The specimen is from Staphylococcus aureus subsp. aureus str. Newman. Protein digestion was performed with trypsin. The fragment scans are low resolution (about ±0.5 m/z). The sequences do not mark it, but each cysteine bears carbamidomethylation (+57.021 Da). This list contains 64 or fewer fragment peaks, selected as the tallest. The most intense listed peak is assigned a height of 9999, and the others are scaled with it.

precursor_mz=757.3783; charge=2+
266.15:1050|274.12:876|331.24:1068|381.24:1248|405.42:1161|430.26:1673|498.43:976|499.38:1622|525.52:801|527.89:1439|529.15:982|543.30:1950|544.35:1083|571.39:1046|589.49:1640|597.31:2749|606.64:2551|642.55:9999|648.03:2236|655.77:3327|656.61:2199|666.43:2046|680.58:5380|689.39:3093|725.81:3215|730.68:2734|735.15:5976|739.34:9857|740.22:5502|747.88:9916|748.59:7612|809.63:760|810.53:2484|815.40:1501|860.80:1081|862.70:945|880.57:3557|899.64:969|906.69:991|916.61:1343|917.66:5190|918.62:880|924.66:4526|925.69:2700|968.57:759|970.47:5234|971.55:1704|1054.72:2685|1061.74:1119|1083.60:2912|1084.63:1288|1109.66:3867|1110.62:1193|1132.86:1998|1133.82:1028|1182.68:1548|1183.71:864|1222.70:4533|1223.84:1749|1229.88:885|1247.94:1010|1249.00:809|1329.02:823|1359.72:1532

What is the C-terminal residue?
K, lysine.

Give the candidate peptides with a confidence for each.
- SNEEHGLINDIHK[Label:13C(6)15N(2)] [99%]

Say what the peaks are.
b3 331.24; y3 405.42; y9²⁺ 527.89; b5 597.31; b12²⁺ 680.58; prec-H2O²⁺ 747.88; b8 880.57; y8-H2O 899.64; y8 917.66; y8 isotope 918.62; y9 1054.72; b10 1109.66; b10 isotope 1110.62; y10 1183.71; b11 1222.70; b11 isotope 1223.84; b12 1359.72

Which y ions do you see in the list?
y3, y8, y9 and y10.